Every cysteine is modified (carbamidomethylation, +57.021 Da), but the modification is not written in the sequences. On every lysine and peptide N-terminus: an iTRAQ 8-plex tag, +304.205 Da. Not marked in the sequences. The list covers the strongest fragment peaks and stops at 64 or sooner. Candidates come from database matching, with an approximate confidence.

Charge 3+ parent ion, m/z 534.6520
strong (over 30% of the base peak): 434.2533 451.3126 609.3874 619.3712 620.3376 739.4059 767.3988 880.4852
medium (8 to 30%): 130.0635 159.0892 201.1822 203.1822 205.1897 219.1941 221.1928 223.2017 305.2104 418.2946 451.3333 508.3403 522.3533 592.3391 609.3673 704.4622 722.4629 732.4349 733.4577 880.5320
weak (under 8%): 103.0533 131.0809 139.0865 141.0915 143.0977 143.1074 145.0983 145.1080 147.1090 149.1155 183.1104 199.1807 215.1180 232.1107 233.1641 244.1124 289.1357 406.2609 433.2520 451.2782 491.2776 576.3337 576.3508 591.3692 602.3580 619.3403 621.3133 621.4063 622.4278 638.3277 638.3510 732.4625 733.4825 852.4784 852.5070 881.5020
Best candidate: EWFLLSAK [very strong, 99%]
Chemical formula: C63[13C]14H120N16[15N]2O18
Theoretical neutral mass: 1600.9438 Da
Precursor mass error: -6.0 ppm
Assigned peaks: b(3) = 767.3988, b(2) = 620.3376, b(1) = 434.2533, y(1) = 451.3126, y(3) = 609.3874, b(4) = 880.4852, a(3) = 739.4059, a(2) = 592.3391, y(2) = 522.3533, intact tag = 305.2104, y(4) = 722.4629, imm W = 159.0892, y(4)-H2O = 704.4622, a(1) = 406.2609, y(3)-H2O = 591.3692, y(7)-NH3++ = 576.3337

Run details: The specimen is from Felis catus. Recorded for this sample: time: 7 days post-infection. Cleavage enzyme: trypsin. Measured on TripleTOF 5600.